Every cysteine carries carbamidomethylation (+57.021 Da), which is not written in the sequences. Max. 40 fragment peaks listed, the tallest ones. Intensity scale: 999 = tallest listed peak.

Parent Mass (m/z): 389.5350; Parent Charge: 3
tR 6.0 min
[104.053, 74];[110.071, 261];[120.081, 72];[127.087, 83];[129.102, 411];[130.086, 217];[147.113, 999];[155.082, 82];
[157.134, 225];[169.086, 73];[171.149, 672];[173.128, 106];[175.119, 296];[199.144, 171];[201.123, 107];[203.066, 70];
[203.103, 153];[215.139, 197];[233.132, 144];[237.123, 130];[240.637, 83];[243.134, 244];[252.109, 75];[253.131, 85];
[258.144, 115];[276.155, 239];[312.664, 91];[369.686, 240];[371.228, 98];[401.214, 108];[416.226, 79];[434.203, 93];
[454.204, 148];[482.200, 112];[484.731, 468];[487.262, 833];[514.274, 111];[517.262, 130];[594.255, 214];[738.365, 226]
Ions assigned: 175.119 (y1 +R) | 487.262 (y5) | 312.664 (y6(2+) +H) | 738.365 (y8 +GG) | 369.686 (y8(2+)) | 434.203 (y9(2+) +E) | 484.731 (y10(2+) +T) | 199.144 (b2 +VV) | 171.149 (a2) | 173.128 (internal VT-CO) | 201.123 (internal VT) | 252.109 (internal GGH) | 110.071 (imm(H))
ID: VVTEGGHPASGR (99%)
Mods: none
Elemental formula: C48H79N17O17
Theoretical neutral mass: 1165.5840 Da
Error: -0.7 ppm
Matched intensity: 44%
Cleavages seen: 6 of 11
From protein: DNA-directed RNA polymerase subunit beta' (rpoC, A0ABY3GSF2)
Species: Streptomyces albidoflavus
Measured neutral mass: 1165.583 Da

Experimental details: Digestion of the proteins employed trypsin. Fragmentation: HCD; instrument: Orbitrap Exploris 480.